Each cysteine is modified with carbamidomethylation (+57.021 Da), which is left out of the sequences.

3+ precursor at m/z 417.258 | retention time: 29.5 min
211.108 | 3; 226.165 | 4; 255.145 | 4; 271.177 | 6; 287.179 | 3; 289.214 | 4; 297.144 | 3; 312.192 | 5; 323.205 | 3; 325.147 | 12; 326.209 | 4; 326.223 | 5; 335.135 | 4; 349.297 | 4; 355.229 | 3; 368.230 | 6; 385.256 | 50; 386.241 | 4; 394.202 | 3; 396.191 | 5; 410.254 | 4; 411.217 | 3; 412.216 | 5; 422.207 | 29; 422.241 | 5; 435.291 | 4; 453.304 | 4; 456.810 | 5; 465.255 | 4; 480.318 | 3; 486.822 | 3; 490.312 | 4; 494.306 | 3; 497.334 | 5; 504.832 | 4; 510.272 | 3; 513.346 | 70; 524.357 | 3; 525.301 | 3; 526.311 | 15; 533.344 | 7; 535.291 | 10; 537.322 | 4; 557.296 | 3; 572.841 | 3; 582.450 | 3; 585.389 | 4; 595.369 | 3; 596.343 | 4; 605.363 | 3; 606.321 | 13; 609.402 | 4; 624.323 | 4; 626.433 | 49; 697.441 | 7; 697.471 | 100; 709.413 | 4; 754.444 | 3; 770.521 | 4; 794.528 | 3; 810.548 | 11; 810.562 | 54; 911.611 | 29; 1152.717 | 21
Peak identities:
mz,ion
271.177,y2-NH3
312.192,internal-PTI
368.230,y3-NH3
385.256,y3
422.207,b5-H2O
504.832,y9^2+
513.346,y4
533.344,y10^2+
535.291,b6-H2O
606.321,b7-H2O
609.402,y5-NH3
626.433,y5
697.471,y6
810.562,y7
911.611,y8
1152.717,y11
Best match: PSGPTIALKPIR 99%
Bond coverage: 9 of 11 | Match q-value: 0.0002 | Protein: M14 peptidase-family protein (CCNA_01036, A0A0H3C6B8) | Residues: 679-690 | Protein's organism: Caulobacter vibrioides | Precursor neutral mass: 1248.752 Da | Order taken from the database: P10-R12

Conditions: Source species: Caulobacter vibrioides NA1000. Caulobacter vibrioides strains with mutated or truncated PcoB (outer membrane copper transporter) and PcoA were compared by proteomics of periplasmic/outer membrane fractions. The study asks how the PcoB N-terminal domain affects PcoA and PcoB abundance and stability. The sample: strain: NA1000; medium: PYE. Proteolytic enzyme: trypsin. What were the spectra measured on? timsTOF Pro.